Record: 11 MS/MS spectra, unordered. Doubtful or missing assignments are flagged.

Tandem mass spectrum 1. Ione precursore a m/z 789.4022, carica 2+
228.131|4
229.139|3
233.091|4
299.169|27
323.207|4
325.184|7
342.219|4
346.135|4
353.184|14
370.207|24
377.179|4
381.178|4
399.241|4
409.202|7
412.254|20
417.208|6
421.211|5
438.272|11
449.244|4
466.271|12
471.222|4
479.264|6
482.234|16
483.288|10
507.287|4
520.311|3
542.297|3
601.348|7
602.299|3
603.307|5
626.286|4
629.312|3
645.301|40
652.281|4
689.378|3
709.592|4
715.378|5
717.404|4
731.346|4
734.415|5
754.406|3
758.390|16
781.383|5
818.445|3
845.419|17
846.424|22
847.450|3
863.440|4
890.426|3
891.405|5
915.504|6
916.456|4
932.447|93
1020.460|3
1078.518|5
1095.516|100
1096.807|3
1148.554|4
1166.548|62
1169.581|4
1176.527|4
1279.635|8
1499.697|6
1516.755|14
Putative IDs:
* ALNLAYSSIYGSYR (very high)
Molecular formula: C72H108N18O22 | Mass error: +0.8 ppm | Intensity explained: 62% | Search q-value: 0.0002 | Protein: Cytoplasmic FMR1-interacting protein 1 (CYFIP1, Q7L576) | Protein's organism: Homo sapiens | Residues the ladder does not order: A1-N3, G11-R14
Marked peaks: 299.169 is b3; 412.254 is b4; 421.211 is int SIYG; 466.271 is b5-NH3; 482.234 is y4; 483.288 is b5; 645.301 is y5; 715.378 is b7-H2O; 758.390 is y6; 845.419 is y7; 915.504 is b9-H2O; 932.447 is y8; 1095.516 is y9; 1148.554 is y10-H2O; 1166.548 is y10; 1279.635 is y11

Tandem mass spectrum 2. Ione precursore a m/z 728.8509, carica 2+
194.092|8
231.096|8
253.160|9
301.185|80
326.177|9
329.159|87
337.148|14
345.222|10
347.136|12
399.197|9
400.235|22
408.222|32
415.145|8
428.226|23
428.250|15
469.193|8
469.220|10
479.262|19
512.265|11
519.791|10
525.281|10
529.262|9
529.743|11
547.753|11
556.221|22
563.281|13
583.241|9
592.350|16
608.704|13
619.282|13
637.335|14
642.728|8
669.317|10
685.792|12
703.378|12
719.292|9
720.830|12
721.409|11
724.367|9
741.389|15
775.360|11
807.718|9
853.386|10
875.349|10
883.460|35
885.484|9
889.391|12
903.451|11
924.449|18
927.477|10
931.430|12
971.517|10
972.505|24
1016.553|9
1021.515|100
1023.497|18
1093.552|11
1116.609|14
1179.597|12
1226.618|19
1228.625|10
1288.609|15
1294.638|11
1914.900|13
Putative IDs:
* EEEVSYQLAFNK (high)
Molecular formula: C65H97N15O23 | Mass error: -0.6 ppm | Intensity explained: 15% | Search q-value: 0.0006 | Protein: Exocyst complex component 1 (EXOC1, Q9NV70) | Protein's organism: Homo sapiens | Residues the ladder does not order: E1-S5, Y6-Q7, F10-K12
Marked peaks: 231.096 is a2; 408.222 is y3; 469.193 is b4-H2O; 479.262 is y4; 556.221 is b5-H2O; 592.350 is y5; 703.378 is y6-NH3; 719.292 is b6-H2O; 883.460 is y7

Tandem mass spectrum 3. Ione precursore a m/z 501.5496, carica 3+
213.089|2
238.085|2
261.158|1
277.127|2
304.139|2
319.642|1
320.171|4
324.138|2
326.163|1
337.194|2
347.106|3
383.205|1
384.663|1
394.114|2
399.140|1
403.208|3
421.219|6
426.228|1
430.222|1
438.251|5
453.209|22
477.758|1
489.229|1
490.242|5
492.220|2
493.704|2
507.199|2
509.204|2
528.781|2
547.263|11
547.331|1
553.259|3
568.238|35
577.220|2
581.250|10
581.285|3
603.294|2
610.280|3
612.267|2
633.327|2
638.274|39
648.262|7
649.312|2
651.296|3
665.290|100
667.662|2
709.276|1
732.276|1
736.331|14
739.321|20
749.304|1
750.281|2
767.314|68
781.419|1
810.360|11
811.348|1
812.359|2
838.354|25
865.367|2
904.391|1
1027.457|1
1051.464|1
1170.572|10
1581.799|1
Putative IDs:
* RYTC[Carbamidomethyl]GEAPDYDR (very high)
Molecular formula: C62H91N19O23S | Mass error: +0.9 ppm | Intensity explained: 80% | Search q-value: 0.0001 | Protein: Glutathione S-transferase Mu 3 (GSTM3, P21266) | Protein's organism: Homo sapiens | Residues the ladder does not order: R1-Y2, Y10-R12
Marked peaks: 213.089 is int PD; 319.642 is b5++; 320.171 is b2; 324.138 is y5-H2O++; 403.208 is b3-H2O; 421.219 is b3; 453.209 is y3; 553.259 is a4; 568.238 is y4; 581.250 is b4; 610.280 is a5; 638.274 is b5; 648.262 is y5-NH3; 665.290 is y5; 736.331 is y6; 739.321 is a6; 749.304 is b6-H2O; 750.281 is b6-NH3; 767.314 is b6; 810.360 is a7; 838.354 is b7; 865.367 is y7; 904.391 is y8-H2O

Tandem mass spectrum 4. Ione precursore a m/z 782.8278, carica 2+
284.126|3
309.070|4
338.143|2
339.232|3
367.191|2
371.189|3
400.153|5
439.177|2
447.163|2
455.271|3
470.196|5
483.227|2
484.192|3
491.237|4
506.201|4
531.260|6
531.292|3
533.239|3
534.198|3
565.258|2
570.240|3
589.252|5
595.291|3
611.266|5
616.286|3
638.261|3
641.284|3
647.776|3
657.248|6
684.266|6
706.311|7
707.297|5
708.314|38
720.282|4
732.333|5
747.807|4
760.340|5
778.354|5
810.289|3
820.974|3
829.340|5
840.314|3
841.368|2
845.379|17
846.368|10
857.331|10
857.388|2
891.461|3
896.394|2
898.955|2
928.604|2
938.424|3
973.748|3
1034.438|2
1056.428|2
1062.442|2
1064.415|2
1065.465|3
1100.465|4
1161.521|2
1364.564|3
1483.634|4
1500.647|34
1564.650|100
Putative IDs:
* AM[Oxidation]NNSWHPEC[Carbamidomethyl]FR (high)
Molecular formula: C66H93N21O20S2 | Mass error: +4.0 ppm | Intensity explained: 49% | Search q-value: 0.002 | Residues the ladder does not order: A1-N4, E9-R12
Marked peaks: 447.163 is b4; 470.196 is b5-CH4SO; 506.201 is a5; 534.198 is b5; 611.266 is y4; 708.314 is y5; 720.282 is b6; 829.340 is a7; 840.314 is b7-NH3; 845.379 is y6; 857.331 is b7; 1100.465 is y8-H2O; 1564.650 is parent

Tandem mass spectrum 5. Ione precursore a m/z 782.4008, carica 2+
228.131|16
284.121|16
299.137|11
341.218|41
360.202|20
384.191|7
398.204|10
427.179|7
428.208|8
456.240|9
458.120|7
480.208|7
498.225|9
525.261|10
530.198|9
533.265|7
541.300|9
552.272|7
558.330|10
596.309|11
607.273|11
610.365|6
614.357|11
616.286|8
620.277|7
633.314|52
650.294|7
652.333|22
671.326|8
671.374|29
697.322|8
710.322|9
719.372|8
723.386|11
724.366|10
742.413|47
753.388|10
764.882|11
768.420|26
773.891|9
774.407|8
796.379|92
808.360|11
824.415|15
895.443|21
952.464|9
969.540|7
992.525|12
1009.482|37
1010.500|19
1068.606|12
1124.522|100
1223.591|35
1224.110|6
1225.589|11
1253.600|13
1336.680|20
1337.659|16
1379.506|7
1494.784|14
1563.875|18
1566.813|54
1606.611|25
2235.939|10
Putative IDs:
* VQLVDNVYC[Carbamidomethyl]IGQR (very high)
Molecular formula: C67H110N20O21S | Mass error: -0.3 ppm | Intensity explained: 46% | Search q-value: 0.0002 | Protein: Cytoplasmic protein NCK2 (NCK2, O43639) | Protein's organism: Homo sapiens | Residues the ladder does not order: V1-Q2, C9-I10, G11-R13
Marked peaks: 228.131 is b2; 341.218 is b3; 360.202 is y3; 616.286 is y5-NH3; 633.314 is y5; 652.333 is b6-NH3; 724.366 is y12-NH3++; 768.420 is b7; 773.891 is parent-NH3++; 796.379 is y6; 895.443 is y7; 1009.482 is y8; 1124.522 is y9; 1223.591 is y10; 1336.680 is y11

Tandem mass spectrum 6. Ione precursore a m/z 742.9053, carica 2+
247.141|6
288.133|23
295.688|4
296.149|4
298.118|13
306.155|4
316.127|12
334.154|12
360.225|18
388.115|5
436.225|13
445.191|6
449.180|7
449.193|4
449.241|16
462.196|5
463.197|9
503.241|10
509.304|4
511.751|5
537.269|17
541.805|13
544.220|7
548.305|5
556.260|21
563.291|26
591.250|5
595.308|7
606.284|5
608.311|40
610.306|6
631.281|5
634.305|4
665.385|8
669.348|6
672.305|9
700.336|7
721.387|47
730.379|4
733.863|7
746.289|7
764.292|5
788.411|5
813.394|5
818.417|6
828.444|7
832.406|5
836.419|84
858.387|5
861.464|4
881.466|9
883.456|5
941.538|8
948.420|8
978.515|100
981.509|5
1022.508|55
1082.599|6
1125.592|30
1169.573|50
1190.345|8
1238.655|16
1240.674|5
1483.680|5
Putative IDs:
* FVIFPTDLEIYK (high)
Molecular formula: C74H109N13O19 | Mass error: -0.1 ppm | Intensity explained: 27% | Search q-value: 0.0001 | Protein: Protein mono-ADP-ribosyltransferase PARP9 (PARP9, Q8IXQ6) | Protein's organism: Homo sapiens | Residues the ladder does not order: F1-V2, T6-D7, L8-K12
Marked peaks: 247.141 is b2; 360.225 is b3; 556.260 is int PTDLE; 563.291 is y9++; 665.385 is y5; 881.466 is y7; 978.515 is y8; 1125.592 is y9; 1238.655 is y10

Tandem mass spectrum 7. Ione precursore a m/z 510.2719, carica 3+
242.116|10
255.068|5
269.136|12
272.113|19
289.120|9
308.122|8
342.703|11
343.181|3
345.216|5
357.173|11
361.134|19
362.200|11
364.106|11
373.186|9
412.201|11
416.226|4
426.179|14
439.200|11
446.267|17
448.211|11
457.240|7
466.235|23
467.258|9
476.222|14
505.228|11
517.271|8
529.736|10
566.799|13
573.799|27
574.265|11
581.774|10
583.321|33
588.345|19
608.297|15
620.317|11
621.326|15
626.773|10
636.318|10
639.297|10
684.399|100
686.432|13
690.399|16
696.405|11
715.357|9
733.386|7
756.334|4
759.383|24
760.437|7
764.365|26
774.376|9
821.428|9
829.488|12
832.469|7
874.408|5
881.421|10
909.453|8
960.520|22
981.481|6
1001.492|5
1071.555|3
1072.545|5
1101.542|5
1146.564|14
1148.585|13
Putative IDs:
* VSPVGETYIHEGLK (high)
Molecular formula: C69H109N17O22 | Mass error: +0.4 ppm | Intensity explained: 17% | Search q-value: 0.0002 | Protein: Anthrax toxin receptor 2 (ANTXR2, P58335) | Protein's organism: Homo sapiens | Residues the ladder does not order: S2-V4, G5-E6, T7-Y8, E11-K14
Marked peaks: 446.267 is y4; 573.799 is y10++; 583.321 is y5; 696.405 is y6; 715.357 is y13++; 960.520 is y8; 1071.555 is y9-H2O; 1072.545 is y9-NH3; 1146.564 is y10

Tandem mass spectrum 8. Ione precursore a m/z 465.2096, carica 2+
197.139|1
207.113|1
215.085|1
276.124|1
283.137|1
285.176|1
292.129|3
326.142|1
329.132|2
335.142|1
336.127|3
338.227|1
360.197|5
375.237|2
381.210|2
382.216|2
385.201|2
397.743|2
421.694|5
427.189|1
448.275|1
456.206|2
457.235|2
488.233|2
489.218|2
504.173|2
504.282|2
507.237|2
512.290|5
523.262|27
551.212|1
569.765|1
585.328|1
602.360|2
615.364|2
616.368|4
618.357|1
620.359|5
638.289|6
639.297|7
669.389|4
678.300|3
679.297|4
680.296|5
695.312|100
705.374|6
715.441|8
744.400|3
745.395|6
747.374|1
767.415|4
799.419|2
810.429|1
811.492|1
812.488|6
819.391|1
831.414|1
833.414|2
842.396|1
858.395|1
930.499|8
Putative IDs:
* SFGDYQGR (very high)
Molecular formula: C40H56N12O14 | Mass error: +0.8 ppm | Intensity explained: 52% | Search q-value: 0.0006 | Protein: Hyaluronan and proteoglycan link protein 3 (HAPLN3, Q96S86) | Protein's organism: Homo sapiens | Residues the ladder does not order: Q6-R8
Marked peaks: 207.113 is a2; 292.129 is b3; 360.197 is y3; 421.694 is y7++; 456.206 is parent-H2O++; 523.262 is y4; 638.289 is y5; 695.312 is y6

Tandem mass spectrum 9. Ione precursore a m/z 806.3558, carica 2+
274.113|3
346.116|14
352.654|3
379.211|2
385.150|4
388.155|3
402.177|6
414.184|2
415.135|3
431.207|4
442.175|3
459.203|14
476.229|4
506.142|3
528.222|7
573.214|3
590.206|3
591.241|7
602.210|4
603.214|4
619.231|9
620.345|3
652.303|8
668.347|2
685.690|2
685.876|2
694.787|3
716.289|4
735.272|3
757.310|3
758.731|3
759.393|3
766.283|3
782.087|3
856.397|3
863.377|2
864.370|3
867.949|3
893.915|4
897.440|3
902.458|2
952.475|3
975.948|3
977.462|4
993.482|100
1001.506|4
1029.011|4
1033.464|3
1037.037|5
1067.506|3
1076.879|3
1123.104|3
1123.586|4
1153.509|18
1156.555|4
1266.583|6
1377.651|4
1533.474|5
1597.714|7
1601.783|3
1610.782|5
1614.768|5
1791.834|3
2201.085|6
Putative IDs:
* GC[Carbamidomethyl]QLC[Carbamidomethyl]PPFGSEGFR (high)
Molecular formula: C69H102N20O21S2 | Mass error: +0.0 ppm | Intensity explained: 55% | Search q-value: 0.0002 | Protein: Latent-transforming growth factor beta-binding protein 4 (LTBP4, Q8N2S1) | Protein's organism: Homo sapiens | Residues the ladder does not order: G1-Q3, P7-F8, G9-E11, G12-R14
Marked peaks: 346.116 is b3; 379.211 is y3; 402.177 is int C[Carbamidomethyl]QL; 431.207 is a4; 442.175 is b4-NH3; 459.203 is b4; 591.241 is a5; 602.210 is b5-NH3; 619.231 is b5; 652.303 is y6; 716.289 is b6; 993.482 is y9; 1153.509 is y10; 1266.583 is y11; 1377.651 is y12-NH3

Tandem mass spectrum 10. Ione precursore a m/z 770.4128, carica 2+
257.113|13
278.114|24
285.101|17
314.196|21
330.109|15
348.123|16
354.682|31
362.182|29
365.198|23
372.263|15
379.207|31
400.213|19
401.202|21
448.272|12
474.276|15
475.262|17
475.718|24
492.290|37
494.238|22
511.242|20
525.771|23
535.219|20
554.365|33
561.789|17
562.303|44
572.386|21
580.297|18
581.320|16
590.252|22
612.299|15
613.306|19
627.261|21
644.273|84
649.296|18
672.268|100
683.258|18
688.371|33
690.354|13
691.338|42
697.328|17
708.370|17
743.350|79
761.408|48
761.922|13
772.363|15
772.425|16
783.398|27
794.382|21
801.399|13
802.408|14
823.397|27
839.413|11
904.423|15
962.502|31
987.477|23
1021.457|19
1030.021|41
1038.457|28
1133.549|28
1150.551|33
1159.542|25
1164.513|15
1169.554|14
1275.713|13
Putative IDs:
* QHLLSEMESLKPK (high)
Molecular formula: C67H114N18O21S | Mass error: -1.0 ppm | Intensity explained: 33% | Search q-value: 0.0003 | Protein: Nesprin-1 (SYNE1, Q8NF91) | Protein's organism: Homo sapiens | Residues the ladder does not order: Q1-L3, S5-E6, S9-L10, K11-K13
Marked peaks: 348.123 is int SEM; 354.682 is b6++; 362.182 is b3-NH3; 372.263 is y3; 379.207 is b3; 474.276 is b4-H2O; 475.262 is b4-NH3; 475.718 is b8-H2O++; 492.290 is b4; 554.365 is y5-H2O; 562.303 is b5-NH3; 572.386 is y5; 581.320 is y10++; 690.354 is b6-H2O; 691.338 is b6-NH3; 708.370 is b6; 761.408 is parent-H2O++; 839.413 is b7; 1038.457 is b9-NH3; 1150.551 is b10-H2O

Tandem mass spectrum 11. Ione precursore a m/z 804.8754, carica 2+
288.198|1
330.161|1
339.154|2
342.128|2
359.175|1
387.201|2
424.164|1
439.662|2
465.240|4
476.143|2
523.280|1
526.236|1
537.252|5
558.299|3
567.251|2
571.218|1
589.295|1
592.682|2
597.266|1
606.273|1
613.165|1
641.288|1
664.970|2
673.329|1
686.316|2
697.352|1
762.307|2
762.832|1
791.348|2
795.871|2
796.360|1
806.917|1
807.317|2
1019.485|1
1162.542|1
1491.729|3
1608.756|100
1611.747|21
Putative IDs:
* MGSIFDREDQASPR (low)
Marked peaks: 526.236 is b9++; 537.252 is y9++; 558.299 is y5; 673.329 is y6; 795.871 is parent-H2O++; 796.360 is parent-NH3++

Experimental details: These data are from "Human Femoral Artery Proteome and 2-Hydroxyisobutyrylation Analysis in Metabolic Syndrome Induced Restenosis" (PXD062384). The sample under study is from Homo sapiens. The sample was digested using trypsin. Acquisition was done on timsTOF Pro. The software merged each recognised isotope cluster into one peak at charge 1.